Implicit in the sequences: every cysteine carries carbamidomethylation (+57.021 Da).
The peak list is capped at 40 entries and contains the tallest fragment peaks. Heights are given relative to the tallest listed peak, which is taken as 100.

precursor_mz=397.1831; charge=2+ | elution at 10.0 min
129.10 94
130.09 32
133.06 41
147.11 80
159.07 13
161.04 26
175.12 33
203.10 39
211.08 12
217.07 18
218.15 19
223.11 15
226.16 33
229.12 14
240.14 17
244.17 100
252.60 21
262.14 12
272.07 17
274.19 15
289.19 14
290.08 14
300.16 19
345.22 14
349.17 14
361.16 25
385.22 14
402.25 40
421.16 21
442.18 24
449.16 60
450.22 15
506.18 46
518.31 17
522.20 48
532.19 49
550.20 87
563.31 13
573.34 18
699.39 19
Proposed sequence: M[Oxidation]S[Dehydrated]TMTPK
P(correct): 55%
Next best: M[Oxidation]ST[Dehydrated]MTPK (prob. 30%); none of these (prob. 15%)
The fragments leave the site open.
Observed mass: 792.352 Da
Marked peaks for the first candidate:
129.10 94 y(1)-H2O
130.09 32 y(1)-NH3
133.06 41 unassigned
147.11 80 y(1)
159.07 13 unassigned
161.04 26 unassigned
175.12 33 unassigned
203.10 39 unassigned
211.08 12 unassigned
217.07 18 b(2)
218.15 19 unassigned
223.11 15 unassigned
226.16 33 y(2)-H2O
229.12 14 unassigned
240.14 17 unassigned
244.17 100 y(2)
252.60 21 unassigned
262.14 12 unassigned
272.07 17 unassigned
274.19 15 unassigned
289.19 14 unassigned
290.08 14 unassigned
300.16 19 unassigned
345.22 14 y(3)
349.17 14 unassigned
361.16 25 unassigned
385.22 14 unassigned
402.25 40 unassigned
421.16 21 unassigned
442.18 24 unassigned
449.16 60 b(4)
450.22 15 unassigned
506.18 46 unassigned
518.31 17 unassigned
522.20 48 a(5)
532.19 49 b(5)-H2O
550.20 87 b(5)
563.31 13 unassigned
573.34 18 unassigned
699.39 19 unassigned

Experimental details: Organism of origin: Mus musculus. The sample: material: liver; extract: carbamyl-lysine peptide immunoenrichment. The protein sample was treated with trypsin for digestion. Instrument: Orbitrap Fusion Lumos, HCD.